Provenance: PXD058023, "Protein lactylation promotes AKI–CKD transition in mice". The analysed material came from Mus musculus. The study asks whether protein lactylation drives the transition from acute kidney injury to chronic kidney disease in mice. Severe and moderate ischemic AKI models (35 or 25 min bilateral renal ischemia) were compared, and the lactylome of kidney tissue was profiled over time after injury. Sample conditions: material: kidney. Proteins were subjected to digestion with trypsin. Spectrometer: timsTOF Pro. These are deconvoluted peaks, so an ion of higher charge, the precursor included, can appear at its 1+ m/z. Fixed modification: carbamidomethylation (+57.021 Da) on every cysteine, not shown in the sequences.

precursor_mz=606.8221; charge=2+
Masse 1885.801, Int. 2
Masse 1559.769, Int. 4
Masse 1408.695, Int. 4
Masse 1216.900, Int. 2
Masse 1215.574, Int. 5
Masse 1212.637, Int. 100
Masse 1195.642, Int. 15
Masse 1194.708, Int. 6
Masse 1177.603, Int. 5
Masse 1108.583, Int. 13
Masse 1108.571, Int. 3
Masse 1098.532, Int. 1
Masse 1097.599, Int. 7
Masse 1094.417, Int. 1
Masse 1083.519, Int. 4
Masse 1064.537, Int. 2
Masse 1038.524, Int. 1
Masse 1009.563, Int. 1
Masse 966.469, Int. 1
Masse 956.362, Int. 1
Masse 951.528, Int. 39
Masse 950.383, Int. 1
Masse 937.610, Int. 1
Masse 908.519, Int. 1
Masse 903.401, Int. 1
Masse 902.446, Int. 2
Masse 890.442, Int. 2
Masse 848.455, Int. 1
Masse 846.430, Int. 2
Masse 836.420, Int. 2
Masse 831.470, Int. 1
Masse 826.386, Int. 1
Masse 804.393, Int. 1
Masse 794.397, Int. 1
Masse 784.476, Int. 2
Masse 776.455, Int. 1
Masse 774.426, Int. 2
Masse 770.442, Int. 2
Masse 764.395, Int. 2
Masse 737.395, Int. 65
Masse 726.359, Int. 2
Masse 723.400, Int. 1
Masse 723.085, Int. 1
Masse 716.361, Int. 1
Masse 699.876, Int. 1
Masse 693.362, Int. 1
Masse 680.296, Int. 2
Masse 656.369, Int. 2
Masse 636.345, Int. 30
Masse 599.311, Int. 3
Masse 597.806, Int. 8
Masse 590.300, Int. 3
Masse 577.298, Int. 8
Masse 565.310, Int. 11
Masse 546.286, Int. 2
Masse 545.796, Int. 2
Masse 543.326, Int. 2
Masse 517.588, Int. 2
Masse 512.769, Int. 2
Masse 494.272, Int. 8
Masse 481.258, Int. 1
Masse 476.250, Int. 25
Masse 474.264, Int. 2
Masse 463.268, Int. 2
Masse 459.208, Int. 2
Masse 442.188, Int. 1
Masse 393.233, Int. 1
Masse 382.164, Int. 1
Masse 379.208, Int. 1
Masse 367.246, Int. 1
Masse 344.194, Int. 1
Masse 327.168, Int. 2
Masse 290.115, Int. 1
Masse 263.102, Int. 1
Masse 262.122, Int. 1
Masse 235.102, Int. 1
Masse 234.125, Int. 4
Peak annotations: 494.272: y4; 565.310: y5 +A; 636.345: y6 +A; 737.395: y7 +T; 951.528: y8 +K[hydroxyisobutyryl]; 262.122: b2 +NF; 476.250: b3 +K[hydroxyisobutyryl]; 577.298: b4 +T; 1038.524: b9; 234.125: a2; 1212.637: precursor
Match: NFK[hydroxyisobutyryl]TAATFAR (90%)
Modifications: hydroxyisobutyrylation on K3
Share of listed intensity explained: 65%
Bond coverage: 6 of 9
Species: Mus musculus
Observed mass: 1211.630 Da